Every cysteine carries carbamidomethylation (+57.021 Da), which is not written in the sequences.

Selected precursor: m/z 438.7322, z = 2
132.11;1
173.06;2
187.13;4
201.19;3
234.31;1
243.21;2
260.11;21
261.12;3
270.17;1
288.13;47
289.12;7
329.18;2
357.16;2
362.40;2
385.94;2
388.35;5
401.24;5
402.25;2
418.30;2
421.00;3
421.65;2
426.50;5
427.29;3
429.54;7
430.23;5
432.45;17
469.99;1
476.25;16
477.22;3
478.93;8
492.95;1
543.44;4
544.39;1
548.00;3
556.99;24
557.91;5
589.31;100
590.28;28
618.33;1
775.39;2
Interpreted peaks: a2+ at 260.11 | b2+ at 288.13 | y3+ at 362.40 | y6++ at 388.35 | b3+ at 401.24 | b3+ isotope at 402.25 | y4+ at 476.25 | y4+ isotope at 477.22 | y5+ at 589.31 | y5+ isotope at 590.28
ID: TWINQSK
ID confidence: 99%
Chemical formula: C39H61N11O12; Calculated mass: 875.4501 Da; Precursor mass error: -0.3 ppm; Intensity explained: 65%; Cleavages seen: 4 of 6; Protein: Lipoxygenase (KP509_07G087700, A0A8T2UK21); Organism: Ceratopteris richardii; Residues whose order the peaks leave open: Q5-K7

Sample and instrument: Species of origin: Ceratopteris richardii. Experimental condition: run type: fraction series; material: frond extract; extract: native extract, size exclusion chromatography. The proteins had been digested by trypsin. Tandem mass spectra were obtained on Orbitrap Fusion. Low-resolution MS/MS; allow 0.5 m/z on fragment masses.